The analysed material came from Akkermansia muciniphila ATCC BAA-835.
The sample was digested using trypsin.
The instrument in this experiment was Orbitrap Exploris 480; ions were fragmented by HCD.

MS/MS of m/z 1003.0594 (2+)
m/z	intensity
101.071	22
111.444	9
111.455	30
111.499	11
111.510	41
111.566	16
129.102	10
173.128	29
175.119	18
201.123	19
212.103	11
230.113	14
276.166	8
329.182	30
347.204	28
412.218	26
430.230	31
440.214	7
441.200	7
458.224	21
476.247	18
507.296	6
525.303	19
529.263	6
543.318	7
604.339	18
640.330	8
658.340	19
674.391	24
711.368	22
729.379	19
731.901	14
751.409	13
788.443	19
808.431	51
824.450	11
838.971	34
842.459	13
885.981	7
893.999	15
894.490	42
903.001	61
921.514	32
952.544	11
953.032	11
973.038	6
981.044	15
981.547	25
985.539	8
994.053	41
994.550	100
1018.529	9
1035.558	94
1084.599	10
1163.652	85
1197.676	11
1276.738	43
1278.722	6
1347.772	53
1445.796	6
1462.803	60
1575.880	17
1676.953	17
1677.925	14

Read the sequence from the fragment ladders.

From precursor m/z 1003.0594 and charge 2+, the neutral mass comes to 2004.104 Da.

Take water plus a proton (19.018) as the start and read the y series from the C-terminus:
y1 175.119: +156.101 = R
y2 276.166: +101.047 = T
y3 347.204: +71.038 = A
y4 476.247: +129.043 = E
y5 604.339: +128.092 = K
y6 751.409: +147.070 = F
y7 808.431: +57.022 = G
y8 921.514: +113.083 = L/I
y9 1035.558: +114.044 = N
y10 1163.652: +128.094 = K
y11 1276.738: +113.086 = L/I
y12 1347.772: +71.034 = A
y13 1462.803: +115.031 = D
y14 1575.880: +113.077 = L/I
Mass difference, last y ion to MH+: 429.23 = an unresolved gap

Beginning at a proton (1.007), read the b ions from the N-terminus:
b2 201.123: +200.116 = possibly L/I + S, or T + V
b3 329.182: +128.059 = Q
b4 430.230: +101.048 = T
b5 543.318: +113.088 = L/I
b6 658.340: +115.022 = D
b7 729.379: +71.039 = A
b8 842.459: +113.080 = L/I
b10 1084.599: +242.140 = possibly E + L/I, or K + N
b11 1197.676: +113.077 = L/I

Putting the steps together: [200.116]QTLDALKNLGFKEATR. This is not a full sequence. I and L are not distinguished.

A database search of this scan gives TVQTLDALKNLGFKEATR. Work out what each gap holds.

200.116: TV, 200.116 by calculation
Whole peptide: calculated 2004.100 Da, measured 2004.104.

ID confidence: 0.99
Fragment ions:
- 101.071: imm Q
- 173.128: a(2)
- 175.119: y(1)
- 201.123: b(2)
- 212.103: internal-QT-18
- 230.113: internal-QT
- 276.166: y(2)
- 329.182: b(3)
- 347.204: y(3)
- 412.218: b(4)-18
- 430.230: b(4)
- 458.224: internal-QTLD
- 476.247: y(4)
- 525.303: b(5)-18
- 543.318: b(5)
- 604.339: y(5)
- 640.330: b(6)-18
- 658.340: b(6)
- 674.391: y(12)^2
- 711.368: b(7)-18
- 729.379: b(7)
- 731.901: y(13)^2
- 751.409: y(6)
- 788.443: y(14)^2
- 808.431: y(7)
- 824.450: b(8)-18
- 838.971: y(15)^2
- 842.459: b(8)
- 893.999: y(16)-18^2
- 894.490: y(16)-17^2
- 903.001: y(16)^2
- 921.514: y(8)
- 994.053: precursor-18^2
- 994.550: precursor-17^2
- 1018.529: y(9)-17
- 1035.558: y(9)
- 1084.599: b(10)
- 1163.652: y(10)
- 1197.676: b(11)
- 1276.738: y(11)
- 1347.772: y(12)
- 1462.803: y(13)
- 1575.880: y(14)